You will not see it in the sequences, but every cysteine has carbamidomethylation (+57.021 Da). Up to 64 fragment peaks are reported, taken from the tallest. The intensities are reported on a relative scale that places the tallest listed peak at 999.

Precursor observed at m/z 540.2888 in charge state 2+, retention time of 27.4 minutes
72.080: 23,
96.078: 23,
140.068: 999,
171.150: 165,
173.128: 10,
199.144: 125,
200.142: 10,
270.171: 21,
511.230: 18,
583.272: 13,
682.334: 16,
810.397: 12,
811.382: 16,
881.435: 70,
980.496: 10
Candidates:
#1 VVAGAVEYSGK	firm, 99%
Chemical formula: C48H78N12O16; Intensity explained: 28%; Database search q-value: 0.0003; Order taken from the database: G4-A5, E7-K11
Matched peaks:
a2: 171.150
b2: 199.144
y9: 881.435
immonium V: 72.080
y6: 682.334
y5: 583.272
y8: 810.397
y10: 980.496

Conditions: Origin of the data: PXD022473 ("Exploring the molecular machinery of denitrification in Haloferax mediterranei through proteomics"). Material from Haloferax mediterranei ATCC 33500 was analysed. Recorded for this sample: strain: R-4 (ATCC 33500); material: membrane fraction (detergent micelles); genotype: wild type; treatment: anaerobic with 50 mM nitrate (denitrifying); time: 6 days anaerobic incubation; medium: 20% salt water with 0.5% yeast extract; extract: Triton X-100 solubilised membrane proteins; method: reversed-phase peptide LC, positive ESI QTOF, Auto MS/MS. Cleaved with trypsin. Spectra were acquired by CID fragmentation.